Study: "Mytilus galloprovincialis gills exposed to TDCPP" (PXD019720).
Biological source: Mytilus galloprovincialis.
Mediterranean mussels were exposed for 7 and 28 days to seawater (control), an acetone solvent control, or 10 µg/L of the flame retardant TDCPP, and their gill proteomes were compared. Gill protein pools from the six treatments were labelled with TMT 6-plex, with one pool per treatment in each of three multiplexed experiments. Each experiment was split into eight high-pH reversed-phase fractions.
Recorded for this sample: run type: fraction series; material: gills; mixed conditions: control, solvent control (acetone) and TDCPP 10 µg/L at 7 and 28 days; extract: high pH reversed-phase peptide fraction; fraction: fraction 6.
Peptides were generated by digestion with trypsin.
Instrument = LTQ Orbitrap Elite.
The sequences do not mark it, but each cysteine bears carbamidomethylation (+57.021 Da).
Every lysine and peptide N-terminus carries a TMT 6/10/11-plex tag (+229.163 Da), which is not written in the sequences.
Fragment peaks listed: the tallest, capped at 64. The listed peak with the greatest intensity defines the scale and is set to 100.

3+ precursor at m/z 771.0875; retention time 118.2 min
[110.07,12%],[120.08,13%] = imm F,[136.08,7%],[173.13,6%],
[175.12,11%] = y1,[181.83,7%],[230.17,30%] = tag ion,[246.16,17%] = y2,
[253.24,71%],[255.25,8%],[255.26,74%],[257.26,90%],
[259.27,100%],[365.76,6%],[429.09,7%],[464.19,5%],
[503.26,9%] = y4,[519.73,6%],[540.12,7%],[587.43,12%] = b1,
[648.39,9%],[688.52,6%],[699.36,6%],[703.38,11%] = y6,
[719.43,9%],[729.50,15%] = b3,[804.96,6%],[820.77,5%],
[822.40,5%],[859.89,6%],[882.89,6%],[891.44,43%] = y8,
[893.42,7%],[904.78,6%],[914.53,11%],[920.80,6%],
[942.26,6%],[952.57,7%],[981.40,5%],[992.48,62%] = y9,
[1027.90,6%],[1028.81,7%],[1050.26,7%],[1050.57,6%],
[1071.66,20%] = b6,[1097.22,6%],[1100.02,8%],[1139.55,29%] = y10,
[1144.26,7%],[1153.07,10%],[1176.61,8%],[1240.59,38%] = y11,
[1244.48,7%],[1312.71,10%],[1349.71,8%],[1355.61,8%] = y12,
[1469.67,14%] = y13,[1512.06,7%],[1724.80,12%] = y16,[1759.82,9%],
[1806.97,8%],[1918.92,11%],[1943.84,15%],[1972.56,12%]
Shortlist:
#1 KAAINDTFTGMSIQEAR [confident]
PTMs: only the fixed ones
Monoisotopic mass: 2310.2408 Da
Backbone bonds with an ion: 12 of 16
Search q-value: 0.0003
Source protein: Mitochondrial import inner membrane translocase subunit TIM16 (MGAL_10B064339, A0A8B6DLJ7)
Precursor neutral mass: 2310.241 Da
Residues whose order the peaks leave open: G10-M11, S12-I13, Q14-E15